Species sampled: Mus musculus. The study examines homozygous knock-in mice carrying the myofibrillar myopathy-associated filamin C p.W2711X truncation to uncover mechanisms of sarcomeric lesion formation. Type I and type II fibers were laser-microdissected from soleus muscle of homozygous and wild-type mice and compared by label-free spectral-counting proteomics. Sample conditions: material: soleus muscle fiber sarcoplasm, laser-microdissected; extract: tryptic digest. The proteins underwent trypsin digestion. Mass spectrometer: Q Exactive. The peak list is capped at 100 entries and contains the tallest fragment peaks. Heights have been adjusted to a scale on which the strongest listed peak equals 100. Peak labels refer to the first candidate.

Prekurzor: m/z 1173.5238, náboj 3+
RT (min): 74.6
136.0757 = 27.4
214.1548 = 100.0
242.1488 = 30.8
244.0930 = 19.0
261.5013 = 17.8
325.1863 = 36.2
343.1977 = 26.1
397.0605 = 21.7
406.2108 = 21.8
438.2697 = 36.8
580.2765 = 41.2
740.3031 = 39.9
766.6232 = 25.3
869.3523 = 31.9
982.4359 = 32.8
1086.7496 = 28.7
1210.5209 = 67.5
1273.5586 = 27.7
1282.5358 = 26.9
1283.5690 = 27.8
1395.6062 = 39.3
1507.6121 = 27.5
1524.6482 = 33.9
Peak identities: a2 at 214.15, y10 at 1210.52, y5 at 580.28, y6 at 740.30, y12 at 1395.61, b4-H2O at 438.27, b3-H2O at 325.19, y13 at 1524.65, y8 at 982.44, y7 at 869.35, b2 at 242.15, b12 at 1273.56, y13-NH3 at 1507.61, Imm-Y at 136.08, b3 at 343.20, y3 at 406.21, EN internal at 244.09
Best hit: [Carbamidomethyl]-ALTINDADDTDAGTYTVTVENANNLEC[Carbamidomethyl]SSC[Carbamidomethyl]VK [low, 40%]
Observed mass: 3517.550 Da